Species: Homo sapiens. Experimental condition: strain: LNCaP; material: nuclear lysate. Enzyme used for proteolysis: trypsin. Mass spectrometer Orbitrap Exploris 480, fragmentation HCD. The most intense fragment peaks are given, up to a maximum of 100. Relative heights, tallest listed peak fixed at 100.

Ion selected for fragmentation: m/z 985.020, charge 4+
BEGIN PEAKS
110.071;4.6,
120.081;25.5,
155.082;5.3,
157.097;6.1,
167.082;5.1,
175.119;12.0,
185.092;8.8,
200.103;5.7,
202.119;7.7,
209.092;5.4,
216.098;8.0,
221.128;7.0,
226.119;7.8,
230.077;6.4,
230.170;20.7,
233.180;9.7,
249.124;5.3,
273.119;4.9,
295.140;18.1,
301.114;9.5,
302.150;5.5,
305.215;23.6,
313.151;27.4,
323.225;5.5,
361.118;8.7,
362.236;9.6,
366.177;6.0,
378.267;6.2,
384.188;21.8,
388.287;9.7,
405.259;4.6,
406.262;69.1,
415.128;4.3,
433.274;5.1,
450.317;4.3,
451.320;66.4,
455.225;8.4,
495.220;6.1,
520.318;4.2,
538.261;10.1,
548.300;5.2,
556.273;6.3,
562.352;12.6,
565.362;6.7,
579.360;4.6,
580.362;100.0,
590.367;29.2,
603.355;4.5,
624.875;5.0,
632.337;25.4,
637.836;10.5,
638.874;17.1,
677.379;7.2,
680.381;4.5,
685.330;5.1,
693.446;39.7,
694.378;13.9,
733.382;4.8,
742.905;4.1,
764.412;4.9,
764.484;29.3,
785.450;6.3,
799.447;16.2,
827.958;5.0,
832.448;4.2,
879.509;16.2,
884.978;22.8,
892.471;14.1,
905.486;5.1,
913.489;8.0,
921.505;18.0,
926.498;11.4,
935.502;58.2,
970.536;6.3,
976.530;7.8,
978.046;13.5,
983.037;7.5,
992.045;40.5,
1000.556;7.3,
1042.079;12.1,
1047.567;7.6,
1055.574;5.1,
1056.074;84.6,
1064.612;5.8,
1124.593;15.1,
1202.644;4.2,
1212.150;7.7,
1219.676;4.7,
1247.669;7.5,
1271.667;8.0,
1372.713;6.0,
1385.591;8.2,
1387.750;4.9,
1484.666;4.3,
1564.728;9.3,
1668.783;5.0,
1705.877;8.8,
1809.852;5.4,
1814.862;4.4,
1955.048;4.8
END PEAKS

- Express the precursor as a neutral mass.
  Using (m/z − 1.00728) × 4, the mass is 3936.051 Da.

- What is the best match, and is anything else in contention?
  [+304.2071]-TPSSSQPERLPIGNTIQPSQAATFMNDAIEK[+304.2071] (99%)

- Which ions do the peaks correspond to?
  immonium F 120.081
internal-PS-CO 157.097
internal-PS-H2O 167.082
internal-PS 185.092
internal-QA 200.103
internal-SQ 216.098
internal-TF-CO 221.128
internal-QP 226.119
internal-ND 230.077
internal-TF 249.124
internal-GNT 273.119
internal-SQP-H2O 295.140
internal-NDA 301.114
whole tag 305.215
internal-SQP 313.151
internal-MND 361.118
a1 378.267
internal-PSQA 384.188
b1 406.262
y1 451.320
internal-PSQAA 455.225
internal-PSQAAT 556.273
a3 562.352
y2 580.362
b9^2+ 637.836
b4 677.379
y3 693.446
b10^2+ 694.378
b11^2+ 742.905
b5 764.412
y4 764.484
b12^2+ 799.447
b13^2+ 827.958
y5 879.509
b14^2+ 884.978
b6 892.471
b15-H2O^2+ 926.498
b15^2+ 935.502
y6-NH3 976.530
b16-H2O^2+ 983.037
b16^2+ 992.045
b17-NH3^2+ 1047.567
b17^2+ 1056.074
y7 1124.593
b20^2+ 1212.150
b21^2+ 1247.669
y8 1271.667
y9 1372.713
b10 1387.750

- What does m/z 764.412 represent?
  Identity of m/z 764.412: b5 - the first 5 residues (TPSSS), charge 1+.

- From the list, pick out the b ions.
  b1, b4, b5, b6, b9, b10, b11, b12, b13, b14, b15, b16, b17, b20 and b21.

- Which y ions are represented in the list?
  y1, y2, y3, y4, y5, y7, y8 and y9.